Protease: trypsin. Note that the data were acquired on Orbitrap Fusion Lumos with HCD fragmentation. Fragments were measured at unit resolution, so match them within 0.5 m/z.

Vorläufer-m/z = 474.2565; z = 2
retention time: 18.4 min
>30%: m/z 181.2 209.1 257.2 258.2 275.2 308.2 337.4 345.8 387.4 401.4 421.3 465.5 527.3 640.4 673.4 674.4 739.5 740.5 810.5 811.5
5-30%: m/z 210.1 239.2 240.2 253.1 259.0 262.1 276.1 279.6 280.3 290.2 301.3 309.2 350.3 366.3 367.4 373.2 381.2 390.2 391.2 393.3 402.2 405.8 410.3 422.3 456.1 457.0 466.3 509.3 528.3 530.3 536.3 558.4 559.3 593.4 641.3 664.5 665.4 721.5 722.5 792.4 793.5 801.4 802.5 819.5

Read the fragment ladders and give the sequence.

The precursor at m/z 474.2565 with charge 2+ has a neutral mass of 946.498 Da.

Series: y; read from: C-terminus; start: water plus a proton (19.018):
y2 275.2: +256.2 = possibly K/Q + K/Q
y3 390.2: +115.0 = D
y4 527.3: +137.1 = H
y5 640.4: +113.1 = L/I
y6 739.5: +99.1 = V
y7 810.5: +71.0 = A
Delta (MH+ - last y): 137.0 = H

b ladder (N-terminus first), start = proton (1.007):
b2 209.1: +208.1 = a gap (could be A + H, in either order)
b3 308.2: +99.1 = V
b4 421.3: +113.1 = L/I
b5 558.4: +137.1 = H
b6 673.4: +115.0 = D
b7 801.4: +128.0 = K/Q
What is left from the last b ion to MH+ less water: 128.1 = K/Q

This spectrum was matched to HAVIHDQK, which has a computed mass of 946.498 Da. The steps do not tell L from I or K from Q, so the letters chosen there are not shown by the ladders.

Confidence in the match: 0.99
Interpreted peaks:
a2	181.2
b2	209.1
y2-18	257.2
y2	275.2
a3	280.3
b3-18	290.2
b3	308.2
b6(2+)	337.4
y3-17	373.2
y3	390.2
y3 13C	391.2
a4	393.3
b7(2+)	401.4
y7(2+)	405.8
b4	421.3
b4 13C	422.3
prec-18(2+)	465.5
y4-18	509.3
y4	527.3
y4 13C	528.3
a5	530.3
b5	558.4
b5 13C	559.3
y5	640.4
y5 13C	641.3
b6	673.4
b6 13C	674.4
y6-18	721.5
y6	739.5
y6 13C	740.5
y7-18	792.4
b7	801.4
b7 13C	802.5
y7	810.5
y7 13C	811.5